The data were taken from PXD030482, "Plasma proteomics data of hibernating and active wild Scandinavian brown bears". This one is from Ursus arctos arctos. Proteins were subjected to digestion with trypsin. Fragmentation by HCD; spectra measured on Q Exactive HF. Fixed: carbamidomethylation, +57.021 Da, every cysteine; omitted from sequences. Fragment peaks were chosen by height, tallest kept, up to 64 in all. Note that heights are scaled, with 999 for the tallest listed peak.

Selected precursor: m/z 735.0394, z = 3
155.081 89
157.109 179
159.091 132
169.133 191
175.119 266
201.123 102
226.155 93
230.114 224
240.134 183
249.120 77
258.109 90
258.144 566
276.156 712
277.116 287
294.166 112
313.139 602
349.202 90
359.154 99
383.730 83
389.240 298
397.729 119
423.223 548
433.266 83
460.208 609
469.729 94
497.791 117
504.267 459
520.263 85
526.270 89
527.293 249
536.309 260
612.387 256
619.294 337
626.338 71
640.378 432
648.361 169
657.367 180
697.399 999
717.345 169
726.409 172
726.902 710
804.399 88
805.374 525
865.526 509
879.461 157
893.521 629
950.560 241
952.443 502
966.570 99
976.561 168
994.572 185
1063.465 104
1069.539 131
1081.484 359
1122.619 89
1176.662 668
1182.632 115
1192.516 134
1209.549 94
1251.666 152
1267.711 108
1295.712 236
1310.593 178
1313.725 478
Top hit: LREQIGPVTQEFWDN(+0.98)LEK
Confidence: near certain
Explained intensity: 55% | Backbone bonds with an ion: 13 of 17 | Order taken from the database: L1-Q4, E17-K18
Labelled peaks: internal GP 155.08 | imm(W) 159.09 | internal VT 201.12 | internal TQ 230.11 | internal EQ 258.11 | y2-H2O 258.14 | y2 276.16 | b6++ 349.20 | internal TQE 359.15 | y3 389.24 | b7++ 397.73 | b9++ 497.79 | y4 504.27 | b4 527.29 | a5 612.39 | y5 619.29 | b11++ 626.34 | b5 640.38 | b6 697.40 | y6 805.37 | a8 865.53 | b8 893.52 | y7 952.44 | a9 966.57 | b9-H2O 976.56 | b9 994.57 | y8-H2O 1063.47 | y8 1081.48 | b10 1122.62 | y9-NH3 1192.52 | y9 1209.55 | b11 1251.67 | y10 1310.59